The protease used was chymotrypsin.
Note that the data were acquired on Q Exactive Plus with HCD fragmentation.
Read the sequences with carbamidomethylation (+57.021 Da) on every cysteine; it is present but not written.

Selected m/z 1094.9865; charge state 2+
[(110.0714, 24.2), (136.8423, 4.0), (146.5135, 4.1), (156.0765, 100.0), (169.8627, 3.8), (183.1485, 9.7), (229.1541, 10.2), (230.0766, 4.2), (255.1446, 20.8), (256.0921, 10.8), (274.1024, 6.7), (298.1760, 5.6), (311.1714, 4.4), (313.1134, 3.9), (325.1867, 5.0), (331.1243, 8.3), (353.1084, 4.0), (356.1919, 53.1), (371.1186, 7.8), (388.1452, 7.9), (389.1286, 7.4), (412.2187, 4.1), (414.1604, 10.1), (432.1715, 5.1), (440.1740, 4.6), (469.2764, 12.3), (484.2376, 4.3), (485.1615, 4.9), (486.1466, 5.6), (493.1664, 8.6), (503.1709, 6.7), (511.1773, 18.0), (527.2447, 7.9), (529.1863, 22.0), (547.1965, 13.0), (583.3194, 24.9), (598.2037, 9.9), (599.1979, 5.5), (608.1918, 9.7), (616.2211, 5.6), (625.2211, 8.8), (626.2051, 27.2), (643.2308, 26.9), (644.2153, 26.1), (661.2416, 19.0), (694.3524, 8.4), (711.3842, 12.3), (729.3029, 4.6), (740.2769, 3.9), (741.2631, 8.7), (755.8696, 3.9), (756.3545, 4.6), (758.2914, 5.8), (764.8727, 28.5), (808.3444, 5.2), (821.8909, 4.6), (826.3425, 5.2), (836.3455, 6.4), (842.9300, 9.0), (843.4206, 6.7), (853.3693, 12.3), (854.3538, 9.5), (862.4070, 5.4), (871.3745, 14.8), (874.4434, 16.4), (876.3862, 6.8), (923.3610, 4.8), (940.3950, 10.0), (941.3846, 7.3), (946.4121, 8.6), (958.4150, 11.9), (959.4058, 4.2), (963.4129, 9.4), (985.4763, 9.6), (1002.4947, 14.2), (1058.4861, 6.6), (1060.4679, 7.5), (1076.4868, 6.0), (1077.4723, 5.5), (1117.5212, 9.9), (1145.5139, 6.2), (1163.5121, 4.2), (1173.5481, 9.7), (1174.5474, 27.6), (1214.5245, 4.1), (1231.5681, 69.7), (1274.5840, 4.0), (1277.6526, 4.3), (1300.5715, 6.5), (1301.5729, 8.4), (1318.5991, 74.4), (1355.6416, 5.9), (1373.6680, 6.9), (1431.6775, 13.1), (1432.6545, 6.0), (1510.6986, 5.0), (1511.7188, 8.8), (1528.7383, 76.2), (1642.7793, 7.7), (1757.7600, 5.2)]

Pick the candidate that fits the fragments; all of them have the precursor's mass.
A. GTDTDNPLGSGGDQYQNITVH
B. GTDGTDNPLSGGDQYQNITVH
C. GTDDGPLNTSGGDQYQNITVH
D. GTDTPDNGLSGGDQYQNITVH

Candidate B. Matched b and y ions by option: 15 for A, 25 for B, 16 for C and 17 for D.

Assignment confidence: secure
Interpreted peaks: immonium H 110.0714 | y1 156.0765 | int. DN 230.0766 | y2 255.1446 | b3-H2O 256.0921 | b3 274.1024 | int. PLS 298.1760 | b4-H2O 313.1134 | int. NPL 325.1867 | b4 331.1243 | y3 356.1919 | int. GTDN 388.1452 | int. DGTD 389.1286 | int. NPLS 412.2187 | b5-H2O 414.1604 | b5 432.1715 | y4 469.2764 | int. PLSGGD 527.2447 | b6-H2O 529.1863 | b6 547.1965 | y5 583.3194 | b7-H2O 643.2308 | b7-NH3 644.2153 | b7 661.2416 | y6-NH3 694.3524 | y6 711.3842 | b8-H2O 740.2769 | b8-NH3 741.2631 | y14-H2O++ 755.8696 | y14-NH3++ 756.3545 | b8 758.2914 | y14++ 764.8727 | y15++ 821.8909 | b9-H2O 853.3693 | b9-NH3 854.3538 | b9 871.3745 | y7 874.4434 | b10-H2O 940.3950 | b10-NH3 941.3846 | b10 958.4150 | y8-NH3 985.4763 | y8 1002.4947 | y9 1117.5212 | y10 1174.5474 | y11 1231.5681 | y12-NH3 1301.5729 | y12 1318.5991 | y13 1431.6775 | y14-NH3 1511.7188 | y14 1528.7383 | y15 1642.7793